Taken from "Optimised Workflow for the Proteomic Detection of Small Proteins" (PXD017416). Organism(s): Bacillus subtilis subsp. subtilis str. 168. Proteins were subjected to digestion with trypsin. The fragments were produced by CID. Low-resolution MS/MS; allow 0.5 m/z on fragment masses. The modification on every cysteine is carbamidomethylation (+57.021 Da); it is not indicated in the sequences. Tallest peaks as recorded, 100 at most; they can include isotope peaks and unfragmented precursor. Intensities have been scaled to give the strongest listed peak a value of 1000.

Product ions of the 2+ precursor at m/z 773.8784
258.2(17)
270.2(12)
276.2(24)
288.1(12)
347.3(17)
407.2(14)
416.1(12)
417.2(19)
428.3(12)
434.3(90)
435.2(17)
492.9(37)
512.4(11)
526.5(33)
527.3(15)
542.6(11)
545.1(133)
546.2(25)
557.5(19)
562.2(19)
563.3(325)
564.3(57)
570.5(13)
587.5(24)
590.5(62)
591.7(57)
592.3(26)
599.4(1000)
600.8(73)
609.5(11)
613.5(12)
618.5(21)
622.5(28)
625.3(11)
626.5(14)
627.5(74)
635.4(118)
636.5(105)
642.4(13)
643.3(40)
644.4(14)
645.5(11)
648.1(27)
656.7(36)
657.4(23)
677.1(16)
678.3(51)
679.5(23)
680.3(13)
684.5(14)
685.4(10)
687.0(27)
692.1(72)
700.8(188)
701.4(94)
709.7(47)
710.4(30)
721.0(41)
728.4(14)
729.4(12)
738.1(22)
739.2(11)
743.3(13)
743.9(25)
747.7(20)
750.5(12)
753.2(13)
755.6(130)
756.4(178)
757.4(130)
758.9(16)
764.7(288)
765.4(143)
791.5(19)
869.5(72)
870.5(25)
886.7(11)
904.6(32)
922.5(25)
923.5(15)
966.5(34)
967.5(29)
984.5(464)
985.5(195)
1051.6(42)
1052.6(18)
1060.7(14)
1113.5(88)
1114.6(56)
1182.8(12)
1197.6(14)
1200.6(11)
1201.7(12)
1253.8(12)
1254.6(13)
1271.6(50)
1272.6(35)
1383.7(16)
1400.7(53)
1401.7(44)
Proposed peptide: AYDHRILDQ[+0.9840]SAEK, 0.99
Mods: deamidation on Q9
Molecular formula: C66H103N19O24
Calculated mass: 1545.7423 Da
Precursor error: -0.1 ppm
Bonds covered: 8 of 12
From protein: Small ribosomal subunit protein uS10 (rpsJ, P21471)
Residues: 12-24
Order not shown by the fragments: A1-D3, H4-R5, S10-A11
Ion assignments:
m/z 276.2: y2
m/z 434.3: y4
m/z 435.2: y4 M+1
m/z 563.3: y5
m/z 564.3: y5 M+1
m/z 599.4: y10(2+)
m/z 643.3: b5
m/z 644.4: b5 M+1
m/z 678.3: y6
m/z 700.8: b12(2+)
m/z 756.4: b6
m/z 764.7: p-18(2+)
m/z 869.5: b7
m/z 870.5: b7 M+1
m/z 904.6: y8
m/z 966.5: b8-18
m/z 984.5: b8
m/z 985.5: b8 M+1
m/z 1113.5: b9
m/z 1114.6: b9 M+1
m/z 1271.6: b11
m/z 1272.6: b11 M+1
m/z 1400.7: b12
m/z 1401.7: b12 M+1